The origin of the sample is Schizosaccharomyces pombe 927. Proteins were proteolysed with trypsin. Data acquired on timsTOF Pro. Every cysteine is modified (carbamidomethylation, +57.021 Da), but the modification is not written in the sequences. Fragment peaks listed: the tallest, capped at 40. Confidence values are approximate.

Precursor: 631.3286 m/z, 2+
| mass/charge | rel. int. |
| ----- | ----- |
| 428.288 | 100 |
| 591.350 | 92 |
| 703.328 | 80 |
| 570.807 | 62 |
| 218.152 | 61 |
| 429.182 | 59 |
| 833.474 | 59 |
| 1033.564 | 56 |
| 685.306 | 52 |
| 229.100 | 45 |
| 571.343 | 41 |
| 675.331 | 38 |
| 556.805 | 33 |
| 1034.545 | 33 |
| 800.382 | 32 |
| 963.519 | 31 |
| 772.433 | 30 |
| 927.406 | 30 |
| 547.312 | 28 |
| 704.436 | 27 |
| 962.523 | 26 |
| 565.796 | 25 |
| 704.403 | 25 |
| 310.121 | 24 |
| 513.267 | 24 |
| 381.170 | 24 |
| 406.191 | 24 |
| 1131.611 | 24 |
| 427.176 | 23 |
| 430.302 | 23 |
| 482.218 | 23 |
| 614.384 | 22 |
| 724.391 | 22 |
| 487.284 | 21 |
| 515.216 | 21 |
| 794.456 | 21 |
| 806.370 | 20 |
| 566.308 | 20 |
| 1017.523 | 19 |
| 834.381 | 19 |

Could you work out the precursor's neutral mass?
Computed: 1260.643 Da. Method: (m/z − 1.00728) × 2.

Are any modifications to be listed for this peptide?
None to report.

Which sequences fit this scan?
#1 MPAEELYPLAK (high)

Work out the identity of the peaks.
y4+ at 428.288; y5+ at 591.350; int PAEELY at 703.328; y2+ at 218.152; b4+ at 429.182; y7+ at 833.474; y9+ at 1033.564; b2+ at 229.100; y10-H2O++ at 556.805; y8+ isotope at 963.519; y6+ at 704.436; y8+ at 962.523; b7+ at 834.381